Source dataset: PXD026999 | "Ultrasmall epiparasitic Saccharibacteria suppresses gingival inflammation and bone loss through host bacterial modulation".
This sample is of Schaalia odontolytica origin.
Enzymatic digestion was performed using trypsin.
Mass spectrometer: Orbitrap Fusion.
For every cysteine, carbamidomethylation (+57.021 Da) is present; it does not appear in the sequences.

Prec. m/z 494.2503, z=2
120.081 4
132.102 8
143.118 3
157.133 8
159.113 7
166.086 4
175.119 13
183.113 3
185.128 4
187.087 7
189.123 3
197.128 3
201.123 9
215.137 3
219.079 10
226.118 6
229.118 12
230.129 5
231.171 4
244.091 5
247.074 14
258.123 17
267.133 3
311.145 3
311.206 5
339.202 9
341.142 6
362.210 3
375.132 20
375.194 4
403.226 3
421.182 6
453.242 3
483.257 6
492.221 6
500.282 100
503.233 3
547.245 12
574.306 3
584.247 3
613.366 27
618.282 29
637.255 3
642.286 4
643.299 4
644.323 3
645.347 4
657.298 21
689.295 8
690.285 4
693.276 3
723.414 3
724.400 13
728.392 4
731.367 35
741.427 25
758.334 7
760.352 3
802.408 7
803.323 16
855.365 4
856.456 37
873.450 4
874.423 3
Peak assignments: 175.119 -> y1, 201.123 -> internal LD-CO, 219.079 -> a2, 229.118 -> internal LD, 244.091 -> internal DQ, 247.074 -> b2, 339.202 -> internal QLP, 362.210 -> y6-H2O 2+, 375.132 -> b3, 403.226 -> y3, 483.257 -> y4-NH3, 500.282 -> y4, 613.366 -> y5, 723.414 -> y6-H2O, 724.400 -> y6-NH3, 741.427 -> y6, 856.456 -> y7
Putative peptide: MDQLPLDR
Confidence: 99%
Alternatives: -
Formula: C41H70N12O14S
Explained intensity: 50%
Bond coverage: 6 of 7
Protein match: Ribonuclease J (rnj, A0A2X0VEJ6)
Species: Schaalia odontolytica
Residues whose order the peaks leave open: L6-D7